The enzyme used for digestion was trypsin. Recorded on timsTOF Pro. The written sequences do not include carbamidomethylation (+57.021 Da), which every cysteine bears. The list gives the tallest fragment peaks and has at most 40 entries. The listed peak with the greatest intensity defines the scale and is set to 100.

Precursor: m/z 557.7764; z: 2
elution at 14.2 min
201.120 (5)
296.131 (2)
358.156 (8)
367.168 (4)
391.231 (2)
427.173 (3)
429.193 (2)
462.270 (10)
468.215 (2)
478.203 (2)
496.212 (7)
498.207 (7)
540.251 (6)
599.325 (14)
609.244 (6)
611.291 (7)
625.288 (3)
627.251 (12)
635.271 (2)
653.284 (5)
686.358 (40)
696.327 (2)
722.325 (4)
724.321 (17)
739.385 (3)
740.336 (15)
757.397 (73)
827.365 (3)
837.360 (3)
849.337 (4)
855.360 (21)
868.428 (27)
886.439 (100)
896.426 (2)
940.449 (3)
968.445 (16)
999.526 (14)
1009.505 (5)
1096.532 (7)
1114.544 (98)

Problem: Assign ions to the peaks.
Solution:
* 391.231 = y3
* 462.270 = y4
* 599.325 = y5
* 686.358 = y6
* 757.397 = y7
* 886.439 = y8
* 999.526 = y9
* 358.156 = b3
* 429.193 = b4
* 653.284 = b6
* 724.321 = b7
* 855.360 = b8
* 968.445 = b9
* 739.385 = y7-H2O
* 868.428 = y8-H2O
* 635.271 = b6-H2O
* 837.360 = b8-H2O
* 201.120 = a2
* 625.288 = a6
* 696.327 = a7
* 827.365 = a8
* 940.449 = a9
* 1114.544 = prec
* 296.131 = internal ASH
* 367.168 = internal ASHA
* 427.173 = internal SHAM

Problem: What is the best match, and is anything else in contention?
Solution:
1. DLEASHAMIK - confident, 99%

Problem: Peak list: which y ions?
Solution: y3, y4, y5, y6, y7, y8 and y9.

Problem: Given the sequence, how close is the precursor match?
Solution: The calculated value is m/z 557.7817, and the resulting error is -9.5 ppm.

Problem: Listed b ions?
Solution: b3, b4, b6, b7, b8 and b9.